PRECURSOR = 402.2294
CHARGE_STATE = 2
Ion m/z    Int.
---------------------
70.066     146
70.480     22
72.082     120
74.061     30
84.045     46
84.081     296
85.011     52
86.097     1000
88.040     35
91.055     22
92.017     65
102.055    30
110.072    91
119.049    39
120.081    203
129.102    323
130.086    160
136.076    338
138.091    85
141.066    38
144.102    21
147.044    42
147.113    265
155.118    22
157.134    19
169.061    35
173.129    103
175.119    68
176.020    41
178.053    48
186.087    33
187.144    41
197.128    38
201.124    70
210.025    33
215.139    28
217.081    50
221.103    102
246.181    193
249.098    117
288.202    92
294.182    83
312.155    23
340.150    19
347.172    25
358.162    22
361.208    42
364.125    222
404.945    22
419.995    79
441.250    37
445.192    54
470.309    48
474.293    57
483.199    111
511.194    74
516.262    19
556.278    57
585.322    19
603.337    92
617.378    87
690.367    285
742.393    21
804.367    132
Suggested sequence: LSELDVK, probability 0.95
Share of listed intensity explained: 52%
Measured neutral mass: 802.444 Da
Residues the ladder does not order: none
Fragment ions: y1 = 147.113 | y2 = 246.181 | y3 = 361.208 | y4 = 474.293 | y5 = 603.337 | y6 = 690.367 | b2 = 201.124 | y1-H2O = 129.102 | y1-NH3 = 130.086 | y5-H2O = 585.322 | b3-H2O = 312.155 | a2 = 173.129 | internal ELD-H2O = 340.150 | internal ELD = 358.162 | internal SELD = 445.192 | immonium V = 72.082 | immonium E-H2O = 84.045 | immonium K-NH3 = 84.081 | immonium L/I = 86.097 | immonium D = 88.040 | immonium E = 102.055

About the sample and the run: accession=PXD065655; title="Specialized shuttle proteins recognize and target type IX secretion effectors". This sample is of Flavobacterium johnsoniae origin. Recorded for this sample: strain: CJ1827 (streptomycin-resistant derivative of ATCC 17061); material: cell lysate; medium: Casitone Yeast Extract (CYE); extract: anti-GFP co-immunoprecipitation after DSSO cross-linking. The sample was digested using trypsin. Instrument = Q Exactive Plus. Fragments with a clear isotope pattern were recalculated as singly charged ions.